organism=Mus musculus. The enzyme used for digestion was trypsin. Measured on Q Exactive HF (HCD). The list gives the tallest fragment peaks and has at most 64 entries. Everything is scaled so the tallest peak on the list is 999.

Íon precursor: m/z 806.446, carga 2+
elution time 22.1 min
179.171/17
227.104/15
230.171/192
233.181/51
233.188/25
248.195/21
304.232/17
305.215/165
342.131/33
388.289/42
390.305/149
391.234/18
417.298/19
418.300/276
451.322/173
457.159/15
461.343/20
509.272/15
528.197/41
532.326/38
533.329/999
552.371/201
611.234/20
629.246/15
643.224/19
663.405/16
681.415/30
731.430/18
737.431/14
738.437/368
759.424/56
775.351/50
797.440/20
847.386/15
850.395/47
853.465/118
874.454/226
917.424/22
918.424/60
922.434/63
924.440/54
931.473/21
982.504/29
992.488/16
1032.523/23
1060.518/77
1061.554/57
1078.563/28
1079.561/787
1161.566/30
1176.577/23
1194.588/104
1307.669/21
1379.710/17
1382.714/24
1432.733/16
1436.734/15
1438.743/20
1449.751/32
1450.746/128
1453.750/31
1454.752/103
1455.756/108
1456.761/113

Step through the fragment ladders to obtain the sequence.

For precursor m/z 806.446 and charge 2+: neutral mass 1610.877 Da.

y series, read from the C-terminus, starting from water plus a proton (19.018):
y1 451.322: +432.304 = K(+304.21)
y2 552.371: +101.049 = T
y3 681.415: +129.044 = E
y4 738.437: +57.022 = G
y5 853.465: +115.028 = D
y6 982.504: +129.039 = E
y7 1079.561: +97.057 = P
y8 1194.588: +115.027 = D
Intact peptide (MH+) less the final y ion: 417.30 = L/I with the terminal +304.21

In the b series, reading runs from the N-terminus and begins at a proton (1.007):
b1 418.300: +417.293 = L/I with the terminal +304.21
b2 533.329: +115.029 = D
b4 759.424: +226.095 = a gap consistent with E + P
b5 874.454: +115.030 = D
b6 931.473: +57.019 = G
b7 1060.518: +129.045 = E
b8 1161.566: +101.048 = T
From the final b ion to the whole peptide (MH+ minus water): 432.31 = K(+304.21)

The matching sequence is [TMTpro]-IDPEDGETK[TMTpro], which has a calculated mass of 1610.865 Da. The steps do not tell L from I, so the letters chosen there are not shown by the ladders.

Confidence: near certain
Fragment matches:
- 533.329: b2
- 1079.561: y7
- 738.437: y4
- 418.300: b1
- 874.454: b5
- 552.371: y2
- 451.322: y1
- 305.215: cleaved tag
- 390.305: a1
- 853.465: y5
- 1194.588: y8
- 1060.518: b7
- 1061.554: y7-H2O
- 759.424: b4
- 528.197: internal PEDGE
- 342.131: internal DPE
- 681.415: y3
- 1161.566: b8
- 982.504: y6
- 1032.523: a7
- 1176.577: y8-H2O
- 931.473: b6
- 797.440: precursor-H2O^2+
- 731.430: a4
- 663.405: y3-H2O
- 227.104: internal PE
- 457.159: internal DPED
- 629.246: internal PEDGET